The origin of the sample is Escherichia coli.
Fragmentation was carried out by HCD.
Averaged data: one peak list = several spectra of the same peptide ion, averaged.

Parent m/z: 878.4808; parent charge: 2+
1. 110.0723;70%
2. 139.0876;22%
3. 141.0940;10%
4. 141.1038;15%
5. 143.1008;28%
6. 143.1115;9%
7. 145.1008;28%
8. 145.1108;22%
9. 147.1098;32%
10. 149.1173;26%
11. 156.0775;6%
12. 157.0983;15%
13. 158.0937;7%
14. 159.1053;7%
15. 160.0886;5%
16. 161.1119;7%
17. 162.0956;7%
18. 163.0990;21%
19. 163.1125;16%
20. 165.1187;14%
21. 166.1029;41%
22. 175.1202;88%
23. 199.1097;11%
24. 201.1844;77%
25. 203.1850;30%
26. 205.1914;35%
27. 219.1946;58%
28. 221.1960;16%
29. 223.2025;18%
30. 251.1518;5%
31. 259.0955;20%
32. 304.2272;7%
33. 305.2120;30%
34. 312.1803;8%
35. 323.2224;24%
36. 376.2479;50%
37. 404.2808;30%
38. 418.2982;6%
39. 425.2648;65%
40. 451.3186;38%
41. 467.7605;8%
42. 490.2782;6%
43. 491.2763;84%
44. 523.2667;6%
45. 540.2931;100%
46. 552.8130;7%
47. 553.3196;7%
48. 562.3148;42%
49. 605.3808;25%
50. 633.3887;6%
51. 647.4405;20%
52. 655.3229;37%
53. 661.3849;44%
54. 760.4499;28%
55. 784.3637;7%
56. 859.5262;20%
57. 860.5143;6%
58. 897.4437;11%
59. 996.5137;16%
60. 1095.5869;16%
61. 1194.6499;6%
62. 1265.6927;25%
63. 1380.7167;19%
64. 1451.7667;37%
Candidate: (+304.21)-ADAVVVLEN(+0.98)DLHR [99%]
Intensity explained: 49%
Bonds covered: 12 of 12
Peak labels:
110.0723 → imm. H
158.0937 → y1-NH3
175.1202 → y1
251.1518 → int(LH)
305.2120 → cleaved tag
312.1803 → y2
376.2479 → b1
425.2648 → y3
491.2763 → b2
523.2667 → y4-NH3
540.2931 → y4
562.3148 → b3
633.3887 → a4
655.3229 → y5
661.3849 → b4
760.4499 → b5
784.3637 → y6
859.5262 → b6
897.4437 → y7
996.5137 → y8
1095.5869 → y9
1194.6499 → y10
1265.6927 → y11
1380.7167 → y12